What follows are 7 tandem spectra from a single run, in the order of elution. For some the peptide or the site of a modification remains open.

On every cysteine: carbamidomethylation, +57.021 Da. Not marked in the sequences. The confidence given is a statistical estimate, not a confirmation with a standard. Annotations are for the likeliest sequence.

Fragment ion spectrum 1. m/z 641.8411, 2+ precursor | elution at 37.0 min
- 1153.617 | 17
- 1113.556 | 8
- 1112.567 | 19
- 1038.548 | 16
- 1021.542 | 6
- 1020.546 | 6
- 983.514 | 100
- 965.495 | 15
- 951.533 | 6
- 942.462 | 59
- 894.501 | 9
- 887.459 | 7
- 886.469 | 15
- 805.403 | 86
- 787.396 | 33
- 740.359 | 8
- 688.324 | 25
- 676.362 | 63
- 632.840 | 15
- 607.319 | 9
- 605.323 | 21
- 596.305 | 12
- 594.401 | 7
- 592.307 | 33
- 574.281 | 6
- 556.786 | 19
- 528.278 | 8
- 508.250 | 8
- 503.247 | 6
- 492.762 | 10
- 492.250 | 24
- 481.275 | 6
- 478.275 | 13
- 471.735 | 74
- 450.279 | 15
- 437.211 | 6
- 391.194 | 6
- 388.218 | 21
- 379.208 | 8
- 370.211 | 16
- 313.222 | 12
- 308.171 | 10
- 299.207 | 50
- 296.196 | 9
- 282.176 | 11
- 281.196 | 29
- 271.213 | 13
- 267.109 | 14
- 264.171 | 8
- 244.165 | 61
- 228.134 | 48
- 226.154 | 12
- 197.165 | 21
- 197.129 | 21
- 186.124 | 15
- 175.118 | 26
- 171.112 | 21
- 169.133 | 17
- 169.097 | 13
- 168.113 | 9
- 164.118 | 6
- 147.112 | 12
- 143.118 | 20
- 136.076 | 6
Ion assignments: y(1)+ 175.118; y(3)+ 391.194; y(5)+ 605.323; y(6)+ 676.362; y(7)+ 805.403; y(8)+ 942.462; y(8)++ 471.735; y(9)++ 528.278; y(10)+ 1112.567; y(10)++ 556.786; y(11)++ 592.307; b(2)+ 171.112; b(3)+ 228.134; b(5)+ 478.275; b(6)+ 607.319; y(7)-H2O+ 787.396; a(2)+ 143.118; a(5)+ 450.279; precursor-H2O++ 632.840; HE internal 267.109; GLH internal 308.171; AGLH internal 379.208; GLHE internal 437.211
Call: VAGLHEALTSER
Match confidence: 0.99
Explained intensity: 48%; Species: Cupriavidus metallidurans; Neutral mass: 1281.668 Da
Probable co-eluting peptide: KGLPVVNADGSPK [z=2] - y(1)+ 147.112; b(2)+ 186.124; y(2)+ 244.165; b(3)+ 299.207; y(4)+ 388.218; y(5)+ 503.247; y(6)+ 574.281; b(6)+ 594.401; y(7)+ 688.324; b(9)+ 894.501; y(10)+ 983.514; y(12)+ 1153.617

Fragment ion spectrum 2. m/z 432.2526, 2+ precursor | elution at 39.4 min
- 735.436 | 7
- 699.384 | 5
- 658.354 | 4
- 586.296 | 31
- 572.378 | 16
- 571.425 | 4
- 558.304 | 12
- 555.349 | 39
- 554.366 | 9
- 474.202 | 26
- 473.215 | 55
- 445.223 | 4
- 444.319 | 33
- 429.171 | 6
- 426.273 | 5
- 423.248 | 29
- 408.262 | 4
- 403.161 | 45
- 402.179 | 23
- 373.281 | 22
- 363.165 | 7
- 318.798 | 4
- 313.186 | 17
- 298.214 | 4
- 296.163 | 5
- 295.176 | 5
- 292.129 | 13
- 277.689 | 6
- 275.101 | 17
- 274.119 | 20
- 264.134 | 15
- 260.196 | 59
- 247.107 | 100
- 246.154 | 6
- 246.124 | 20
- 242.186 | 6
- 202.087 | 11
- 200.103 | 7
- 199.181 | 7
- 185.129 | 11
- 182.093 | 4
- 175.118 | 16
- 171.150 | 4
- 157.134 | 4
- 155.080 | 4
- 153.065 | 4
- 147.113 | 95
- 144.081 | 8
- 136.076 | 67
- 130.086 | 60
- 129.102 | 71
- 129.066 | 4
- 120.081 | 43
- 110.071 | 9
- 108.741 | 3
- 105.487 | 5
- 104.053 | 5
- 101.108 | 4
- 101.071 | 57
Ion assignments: y(1)+ 147.113; y(2)+ 260.196; y(3)+ 373.281; y(4)+ 444.319; y(5)+ 572.378; y(6)+ 735.436; b(2)+ 292.129; y(1)-H2O+ 129.102; y(1)-NH3+ 130.086; y(2)-H2O+ 242.186; y(5)-NH3+ 555.349; b(2)-H2O+ 274.119; b(2)-NH3+ 275.101; b(3)-H2O+ 402.179; b(3)-NH3+ 403.161; b(4)-H2O+ 473.215; b(4)-NH3+ 474.202; b(5)-H2O+ 586.296; b(6)-H2O+ 699.384; a(1)+ 101.071; a(2)+ 264.134; precursor-H2O++ 423.248; AL-CO internal 157.134; AL internal 185.129; QA internal 200.103; ALL internal 298.214; QAL internal 313.186; YQA internal 363.165; QALL internal 426.273; Imm-K 101.108; Imm-Y 136.076
Call: QYQALLK
Match confidence: 0.99
Explained intensity: 73%; Species: Cupriavidus metallidurans; Neutral mass: 862.491 Da

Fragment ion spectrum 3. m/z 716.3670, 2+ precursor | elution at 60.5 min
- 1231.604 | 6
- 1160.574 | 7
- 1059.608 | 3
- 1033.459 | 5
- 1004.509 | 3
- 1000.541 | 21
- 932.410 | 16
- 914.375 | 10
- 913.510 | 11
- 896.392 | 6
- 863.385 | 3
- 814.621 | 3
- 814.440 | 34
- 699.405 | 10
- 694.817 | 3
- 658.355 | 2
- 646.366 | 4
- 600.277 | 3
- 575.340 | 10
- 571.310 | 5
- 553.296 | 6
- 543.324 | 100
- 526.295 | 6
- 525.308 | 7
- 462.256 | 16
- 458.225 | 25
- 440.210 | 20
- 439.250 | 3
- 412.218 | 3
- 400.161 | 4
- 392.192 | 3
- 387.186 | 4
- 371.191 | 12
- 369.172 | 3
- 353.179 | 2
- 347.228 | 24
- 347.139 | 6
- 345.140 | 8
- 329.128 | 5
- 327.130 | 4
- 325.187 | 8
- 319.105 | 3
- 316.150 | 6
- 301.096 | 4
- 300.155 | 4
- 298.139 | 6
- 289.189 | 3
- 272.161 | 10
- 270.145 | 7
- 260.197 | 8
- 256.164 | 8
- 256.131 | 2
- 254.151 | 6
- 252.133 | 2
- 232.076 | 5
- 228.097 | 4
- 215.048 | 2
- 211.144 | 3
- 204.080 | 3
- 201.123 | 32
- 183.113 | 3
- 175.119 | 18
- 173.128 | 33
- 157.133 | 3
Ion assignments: y(1)+ 175.119; y(5)+ 543.324; y(6)+ 658.355; y(8)+ 814.440; y(9)+ 913.510; y(10)+ 1000.541; y(11)+ 1160.574; y(12)+ 1231.604; b(2)+ 201.123; b(3)+ 272.161; y(5)-NH3+ 526.295; b(2)-H2O+ 183.113; b(3)-H2O+ 254.151; b(6)-H2O+ 600.277; a(2)+ 173.128; AC-CO internal 204.080; AC internal 232.076; PAT-H2O internal 252.133; VVG internal 256.164; PAT internal 270.145; ACS-H2O internal 301.096; ACS internal 319.105; CSV-H2O internal 329.128; CSV internal 347.139; VVGD internal 371.191
Call: SLACSVVGDPATVR
Match confidence: 0.99
Explained intensity: 57%; Species: Cupriavidus metallidurans; Neutral mass: 1430.719 Da

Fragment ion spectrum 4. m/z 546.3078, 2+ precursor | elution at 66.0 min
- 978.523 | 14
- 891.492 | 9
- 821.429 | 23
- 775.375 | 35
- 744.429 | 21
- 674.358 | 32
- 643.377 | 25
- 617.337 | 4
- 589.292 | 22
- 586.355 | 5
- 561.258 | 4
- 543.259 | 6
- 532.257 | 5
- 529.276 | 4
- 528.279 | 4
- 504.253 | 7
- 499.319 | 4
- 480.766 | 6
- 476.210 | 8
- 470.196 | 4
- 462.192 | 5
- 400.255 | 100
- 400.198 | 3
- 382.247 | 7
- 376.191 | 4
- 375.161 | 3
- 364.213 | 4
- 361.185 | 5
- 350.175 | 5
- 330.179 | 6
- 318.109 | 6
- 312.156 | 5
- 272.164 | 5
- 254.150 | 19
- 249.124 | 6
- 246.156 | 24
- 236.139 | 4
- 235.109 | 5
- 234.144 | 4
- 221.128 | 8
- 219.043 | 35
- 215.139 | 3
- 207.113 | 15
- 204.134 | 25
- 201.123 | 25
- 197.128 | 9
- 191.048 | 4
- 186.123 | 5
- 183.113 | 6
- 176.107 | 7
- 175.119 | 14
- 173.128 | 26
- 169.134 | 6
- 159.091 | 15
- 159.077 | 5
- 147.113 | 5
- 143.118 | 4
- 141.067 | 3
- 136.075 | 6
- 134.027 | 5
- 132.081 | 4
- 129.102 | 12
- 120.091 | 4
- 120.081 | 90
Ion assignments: y(1)+ 147.113; y(2)+ 204.134; y(4)+ 400.255; y(5)+ 499.319; y(6)+ 586.355; y(7)+ 643.377; y(8)+ 744.429; y(9)+ 891.492; y(10)+ 978.523; b(2)+ 201.123; y(1)-H2O+ 129.102; y(2)-H2O+ 186.123; y(4)-H2O+ 382.247; y(10)-H2O++ 480.766; b(2)-H2O+ 183.113; b(3)-H2O+ 330.179; a(2)+ 173.128; VP-CO internal 169.134; VP internal 197.128; SF-CO internal 207.113; FT-CO internal 221.128; SF internal 235.109; FT internal 249.124; PVG internal 254.150; Imm-F 120.081
Call: ISFTGSVPVGK
Match confidence: 0.99
Explained intensity: 57%; Species: Cupriavidus metallidurans; Neutral mass: 1090.601 Da
Probable co-eluting peptide: GTLFGLQSGGR [z=2] - b(2)+ 159.077; y(1)+ 175.119; y(4)+ 376.191; y(5)+ 504.253; y(6)+ 617.337; y(7)+ 674.358; y(8)+ 821.429

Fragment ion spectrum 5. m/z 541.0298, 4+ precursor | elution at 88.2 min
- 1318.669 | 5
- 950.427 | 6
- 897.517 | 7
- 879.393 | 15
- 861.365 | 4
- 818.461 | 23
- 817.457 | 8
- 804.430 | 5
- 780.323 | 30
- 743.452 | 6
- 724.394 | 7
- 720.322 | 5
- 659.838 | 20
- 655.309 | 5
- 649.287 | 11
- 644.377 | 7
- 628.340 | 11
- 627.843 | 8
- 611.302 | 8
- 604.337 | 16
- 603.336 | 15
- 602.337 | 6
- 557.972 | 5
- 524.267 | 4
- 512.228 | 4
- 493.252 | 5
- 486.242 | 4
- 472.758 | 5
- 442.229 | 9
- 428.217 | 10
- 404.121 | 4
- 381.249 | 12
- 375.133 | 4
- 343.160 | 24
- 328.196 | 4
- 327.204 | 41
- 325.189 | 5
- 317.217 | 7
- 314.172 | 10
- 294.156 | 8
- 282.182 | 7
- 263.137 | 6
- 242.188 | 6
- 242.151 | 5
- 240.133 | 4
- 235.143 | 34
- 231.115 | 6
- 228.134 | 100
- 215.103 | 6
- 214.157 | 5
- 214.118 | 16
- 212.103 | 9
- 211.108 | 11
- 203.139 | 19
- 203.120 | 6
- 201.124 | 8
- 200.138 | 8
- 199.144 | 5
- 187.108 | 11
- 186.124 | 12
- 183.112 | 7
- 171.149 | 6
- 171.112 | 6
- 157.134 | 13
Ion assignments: y(3)+ 317.217; y(8)++ 472.758; y(11)++ 611.302; y(12)+ 1318.669; y(12)++ 659.838; b(3)+ 375.133; y(2)-H2O+ 242.188; y(6)-CH4SO+ 644.377; y(7)-CH4SO+ 743.452
Call: MQDVQLKPGGYHVM(ox)LMGLK
Match confidence: 0.60
Could also be: MQDVQLKPGGYHVMLM(ox)GLK (prob. 0.30)
The doubt is over which residue is modified.
Species: Cupriavidus metallidurans; Neutral mass: 2160.090 Da
Probable co-eluting peptide: KEDFEMVAI [z=2] - y(2)+ 203.139; b(5)+ 649.287; b(6)+ 780.323; b(7)+ 879.393; b(8)+ 950.427

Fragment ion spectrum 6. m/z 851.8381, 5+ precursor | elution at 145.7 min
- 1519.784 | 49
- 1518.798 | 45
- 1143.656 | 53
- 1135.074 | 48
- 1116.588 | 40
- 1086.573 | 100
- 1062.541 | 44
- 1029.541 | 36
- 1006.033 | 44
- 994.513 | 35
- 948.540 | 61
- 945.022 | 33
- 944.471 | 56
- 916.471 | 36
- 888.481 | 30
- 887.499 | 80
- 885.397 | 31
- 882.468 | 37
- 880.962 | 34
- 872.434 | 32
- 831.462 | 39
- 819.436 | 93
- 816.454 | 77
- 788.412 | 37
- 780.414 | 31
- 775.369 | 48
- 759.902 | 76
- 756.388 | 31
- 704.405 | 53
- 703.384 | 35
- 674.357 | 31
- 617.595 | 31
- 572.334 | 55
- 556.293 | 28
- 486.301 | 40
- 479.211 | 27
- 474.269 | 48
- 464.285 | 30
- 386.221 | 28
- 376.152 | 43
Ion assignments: y(4)+ 486.301; y(6)+ 704.405; y(7)+ 819.436; y(8)++ 474.269; y(10)+ 1143.656; y(10)++ 572.334; y(13)+ 1518.798; y(13)++ 759.902; y(14)++ 816.454; b(8)+ 775.369; PYD internal 376.152
Call: APGDGYTLFMGTIGTHAINQSLYSKLPYDPVKDFAPITR
Match confidence: 0.60
Neutral mass: 4254.154 Da

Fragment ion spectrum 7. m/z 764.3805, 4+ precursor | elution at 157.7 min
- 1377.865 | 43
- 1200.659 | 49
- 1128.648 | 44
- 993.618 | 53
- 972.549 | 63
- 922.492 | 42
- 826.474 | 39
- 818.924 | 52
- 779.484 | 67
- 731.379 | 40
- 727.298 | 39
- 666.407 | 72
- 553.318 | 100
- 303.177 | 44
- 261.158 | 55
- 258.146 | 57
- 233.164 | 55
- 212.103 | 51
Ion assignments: y(3)+ 303.177; y(5)+ 553.318; y(6)+ 666.407; y(7)+ 779.484; y(9)+ 993.618; y(16)++ 818.924; b(2)+ 261.158; a(2)+ 233.164; PN internal 212.103
Call: IFDWADGGTPNMILDDGGDATLLLHLGAR
Match confidence: 0.90
Explained intensity: 57%; Species: Cupriavidus metallidurans; Neutral mass: 3053.493 Da

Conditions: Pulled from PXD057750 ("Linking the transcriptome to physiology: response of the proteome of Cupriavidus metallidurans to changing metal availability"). This sample is of Cupriavidus metallidurans CH34 origin. Recorded for this sample: medium: Tris-buffered mineral salt medium with sodium gluconate. Proteolysis was carried out with trypsin. Instrument used: Orbitrap Exploris 480. Fragmentation used: HCD.